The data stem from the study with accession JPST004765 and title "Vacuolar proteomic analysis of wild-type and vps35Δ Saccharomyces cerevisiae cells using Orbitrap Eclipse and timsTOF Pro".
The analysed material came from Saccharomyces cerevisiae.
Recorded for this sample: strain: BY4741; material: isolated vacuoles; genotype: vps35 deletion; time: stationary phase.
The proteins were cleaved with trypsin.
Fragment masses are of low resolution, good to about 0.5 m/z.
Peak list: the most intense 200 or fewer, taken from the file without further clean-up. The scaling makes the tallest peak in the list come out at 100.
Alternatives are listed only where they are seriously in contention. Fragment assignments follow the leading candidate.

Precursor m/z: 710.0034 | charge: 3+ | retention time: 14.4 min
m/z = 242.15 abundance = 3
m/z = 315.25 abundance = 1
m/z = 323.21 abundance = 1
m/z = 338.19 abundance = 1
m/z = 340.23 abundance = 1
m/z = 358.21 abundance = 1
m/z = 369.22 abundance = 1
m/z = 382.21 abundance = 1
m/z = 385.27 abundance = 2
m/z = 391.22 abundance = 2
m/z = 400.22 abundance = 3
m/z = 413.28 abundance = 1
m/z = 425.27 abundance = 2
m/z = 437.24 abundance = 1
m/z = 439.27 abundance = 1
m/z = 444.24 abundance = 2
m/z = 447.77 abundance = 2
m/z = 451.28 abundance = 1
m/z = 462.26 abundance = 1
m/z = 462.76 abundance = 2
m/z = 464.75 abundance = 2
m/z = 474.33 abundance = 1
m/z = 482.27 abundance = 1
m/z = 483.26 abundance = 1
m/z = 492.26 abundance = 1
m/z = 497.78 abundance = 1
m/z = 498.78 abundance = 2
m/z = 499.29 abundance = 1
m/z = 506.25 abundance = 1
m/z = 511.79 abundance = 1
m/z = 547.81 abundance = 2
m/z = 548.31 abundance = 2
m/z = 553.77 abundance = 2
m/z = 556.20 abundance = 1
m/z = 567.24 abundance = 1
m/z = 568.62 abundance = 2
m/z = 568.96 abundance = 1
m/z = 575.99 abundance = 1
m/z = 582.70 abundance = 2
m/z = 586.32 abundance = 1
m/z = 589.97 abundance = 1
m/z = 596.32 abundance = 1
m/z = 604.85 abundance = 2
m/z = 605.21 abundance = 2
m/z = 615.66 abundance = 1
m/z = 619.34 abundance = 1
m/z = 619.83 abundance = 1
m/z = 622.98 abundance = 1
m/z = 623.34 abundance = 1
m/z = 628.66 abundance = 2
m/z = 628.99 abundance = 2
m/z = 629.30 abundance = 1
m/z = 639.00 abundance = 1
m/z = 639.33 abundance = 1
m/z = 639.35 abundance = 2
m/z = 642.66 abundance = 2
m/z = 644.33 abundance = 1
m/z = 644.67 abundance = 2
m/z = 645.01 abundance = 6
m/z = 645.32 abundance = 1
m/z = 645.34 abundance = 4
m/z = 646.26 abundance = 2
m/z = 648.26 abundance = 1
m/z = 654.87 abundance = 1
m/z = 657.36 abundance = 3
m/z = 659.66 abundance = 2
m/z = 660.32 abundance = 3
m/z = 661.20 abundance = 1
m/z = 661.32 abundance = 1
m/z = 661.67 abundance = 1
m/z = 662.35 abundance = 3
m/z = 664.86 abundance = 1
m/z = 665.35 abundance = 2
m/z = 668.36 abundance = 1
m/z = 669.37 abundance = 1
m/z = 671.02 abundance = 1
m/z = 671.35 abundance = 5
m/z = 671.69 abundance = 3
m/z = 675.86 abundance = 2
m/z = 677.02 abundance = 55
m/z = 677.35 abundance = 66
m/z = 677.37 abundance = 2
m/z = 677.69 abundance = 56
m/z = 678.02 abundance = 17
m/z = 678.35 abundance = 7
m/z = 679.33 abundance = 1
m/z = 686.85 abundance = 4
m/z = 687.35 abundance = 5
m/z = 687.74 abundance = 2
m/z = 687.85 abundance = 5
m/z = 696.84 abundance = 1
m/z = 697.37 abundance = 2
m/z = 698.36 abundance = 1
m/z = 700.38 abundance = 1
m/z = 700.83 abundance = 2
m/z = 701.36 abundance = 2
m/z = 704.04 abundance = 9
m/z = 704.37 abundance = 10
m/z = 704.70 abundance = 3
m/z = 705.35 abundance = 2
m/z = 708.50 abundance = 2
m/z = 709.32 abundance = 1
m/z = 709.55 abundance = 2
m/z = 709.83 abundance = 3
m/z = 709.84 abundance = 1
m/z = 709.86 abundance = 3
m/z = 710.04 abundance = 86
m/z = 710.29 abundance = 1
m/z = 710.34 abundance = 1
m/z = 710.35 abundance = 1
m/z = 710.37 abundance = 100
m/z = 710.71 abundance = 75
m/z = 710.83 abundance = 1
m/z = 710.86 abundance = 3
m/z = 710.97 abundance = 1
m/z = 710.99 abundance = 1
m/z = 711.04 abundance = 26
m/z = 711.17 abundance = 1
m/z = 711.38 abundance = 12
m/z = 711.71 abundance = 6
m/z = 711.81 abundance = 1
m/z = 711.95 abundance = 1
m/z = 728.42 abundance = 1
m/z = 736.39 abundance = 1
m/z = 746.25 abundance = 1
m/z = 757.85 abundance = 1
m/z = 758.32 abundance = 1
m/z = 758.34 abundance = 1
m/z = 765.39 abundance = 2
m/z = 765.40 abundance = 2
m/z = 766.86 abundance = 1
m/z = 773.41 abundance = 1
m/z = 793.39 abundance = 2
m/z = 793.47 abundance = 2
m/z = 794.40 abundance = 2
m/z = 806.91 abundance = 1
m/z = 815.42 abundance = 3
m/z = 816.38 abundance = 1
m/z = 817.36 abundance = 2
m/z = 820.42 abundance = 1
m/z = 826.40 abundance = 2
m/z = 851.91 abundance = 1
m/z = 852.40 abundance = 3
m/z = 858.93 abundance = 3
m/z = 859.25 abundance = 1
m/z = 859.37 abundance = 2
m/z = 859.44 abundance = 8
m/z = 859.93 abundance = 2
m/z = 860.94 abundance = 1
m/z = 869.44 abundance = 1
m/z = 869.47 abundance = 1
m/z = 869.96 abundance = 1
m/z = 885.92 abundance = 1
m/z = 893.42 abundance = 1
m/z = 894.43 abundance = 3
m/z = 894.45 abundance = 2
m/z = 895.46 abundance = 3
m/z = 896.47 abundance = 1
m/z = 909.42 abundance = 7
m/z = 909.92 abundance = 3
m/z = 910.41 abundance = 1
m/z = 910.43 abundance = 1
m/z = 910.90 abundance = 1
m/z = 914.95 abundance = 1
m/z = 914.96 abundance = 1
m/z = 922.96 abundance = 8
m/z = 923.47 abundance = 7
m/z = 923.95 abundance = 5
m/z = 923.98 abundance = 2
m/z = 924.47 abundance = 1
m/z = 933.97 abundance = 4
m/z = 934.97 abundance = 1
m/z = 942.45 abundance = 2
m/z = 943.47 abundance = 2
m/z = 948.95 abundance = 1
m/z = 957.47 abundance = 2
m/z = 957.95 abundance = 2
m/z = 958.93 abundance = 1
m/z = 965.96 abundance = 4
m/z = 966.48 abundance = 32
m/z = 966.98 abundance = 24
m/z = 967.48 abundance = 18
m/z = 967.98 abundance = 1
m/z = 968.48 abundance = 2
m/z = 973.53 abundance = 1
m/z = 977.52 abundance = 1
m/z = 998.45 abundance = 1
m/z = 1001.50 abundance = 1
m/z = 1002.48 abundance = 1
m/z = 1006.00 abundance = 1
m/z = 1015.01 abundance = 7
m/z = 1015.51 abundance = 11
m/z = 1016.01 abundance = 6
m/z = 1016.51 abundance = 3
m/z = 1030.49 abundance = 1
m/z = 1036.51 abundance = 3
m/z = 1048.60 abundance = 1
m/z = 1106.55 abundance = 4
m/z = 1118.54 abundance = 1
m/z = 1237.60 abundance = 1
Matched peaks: 391.22 = y3, 662.35 = y5, 793.39 = y6, 1106.55 = y9, 922.96 = y17 2+, 966.48 = y18 2+, 645.01 = y18 3+, 1015.01 = y19 2+, 677.35 = y19 3+, 657.36 = b8, 704.37 = parent-H2O 3+
Proposed peptides:
#1 VPSGASTGVHEALEMRDEDK, very high
PTMs: none; Formula: C87H142N26O34S; Calculated monoisotopic mass: 2126.9902 Da; Mass error: -0.9 ppm; Share of listed intensity explained: 15%; Bonds covered: 8 of 19; Source protein: Enolase 2 (ENO2, P00925); Protein positions: 35-54; Precursor neutral mass: 2126.988 Da; Peptide ends: one end was not made by the enzyme; Order not fixed by the main ion series: G4-G8, V9-E11, A12-E14, R16-D17, E18-K20